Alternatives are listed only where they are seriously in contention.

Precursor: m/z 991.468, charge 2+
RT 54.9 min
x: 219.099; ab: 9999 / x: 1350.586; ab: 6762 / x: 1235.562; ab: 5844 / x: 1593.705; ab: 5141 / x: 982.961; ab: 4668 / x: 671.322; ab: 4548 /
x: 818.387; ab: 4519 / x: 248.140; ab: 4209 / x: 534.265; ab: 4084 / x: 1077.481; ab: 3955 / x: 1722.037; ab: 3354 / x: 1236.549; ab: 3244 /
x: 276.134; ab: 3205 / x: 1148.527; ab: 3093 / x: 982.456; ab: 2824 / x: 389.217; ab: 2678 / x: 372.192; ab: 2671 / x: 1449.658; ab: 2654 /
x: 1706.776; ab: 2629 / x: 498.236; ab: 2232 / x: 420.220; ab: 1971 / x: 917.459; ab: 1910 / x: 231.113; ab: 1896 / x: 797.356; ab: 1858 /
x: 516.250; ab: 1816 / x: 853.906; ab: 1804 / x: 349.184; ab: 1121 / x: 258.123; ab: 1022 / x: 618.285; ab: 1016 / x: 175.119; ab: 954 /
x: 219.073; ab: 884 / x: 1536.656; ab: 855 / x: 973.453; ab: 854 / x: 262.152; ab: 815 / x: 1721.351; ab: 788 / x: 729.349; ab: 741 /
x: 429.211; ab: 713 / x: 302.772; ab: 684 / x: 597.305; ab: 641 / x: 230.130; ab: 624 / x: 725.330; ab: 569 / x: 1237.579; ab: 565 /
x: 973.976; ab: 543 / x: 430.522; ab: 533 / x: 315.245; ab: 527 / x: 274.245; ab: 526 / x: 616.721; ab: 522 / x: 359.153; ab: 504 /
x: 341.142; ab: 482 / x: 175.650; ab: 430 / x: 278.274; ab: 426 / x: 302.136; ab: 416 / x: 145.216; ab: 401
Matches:
1) QFLGSVDSAC(+57.02)VFHNASSR (0.99)
Modifications: carbamidomethylation on C10
Formula: C84H128N26O28S
Calculated monoisotopic mass: 1980.9112 Da
Explained intensity: 72%
Bonds covered: 15 of 17
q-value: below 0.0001
Source protein: Delta-1-pyrroline-5-carboxylate synthase (P5CS, Q9VNW6)
Residues: 695-712
Protein's organism: Drosophila melanogaster
Precursor neutral mass: 1980.921 Da
Peaks accounted for:
175.119 y1
248.140 a2
258.123 b2-18
262.152 y2
276.134 b2
302.136 SVD internal
349.184 y3
372.192 b3-17
389.217 b3
420.220 y4
429.211 b4-17
516.250 b5-17
534.265 y5
618.285 y11^2
671.322 y6
725.330 y13^2
729.349 b7-18
797.356 y15^2
818.387 y7
853.906 y16^2
917.459 y8
982.456 precursor-18^2
982.961 precursor-17^2
1077.481 y9
1148.527 y10
1235.562 y11
1350.586 y12
1449.658 y13
1593.705 y15
1706.776 y16

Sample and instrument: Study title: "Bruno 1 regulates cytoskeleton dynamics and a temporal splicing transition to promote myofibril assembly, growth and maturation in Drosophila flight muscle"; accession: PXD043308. The analysed material came from Drosophila melanogaster. Sample details: material: flight muscle. The protease used was trypsin. Acquisition: HCD on Q Exactive HF.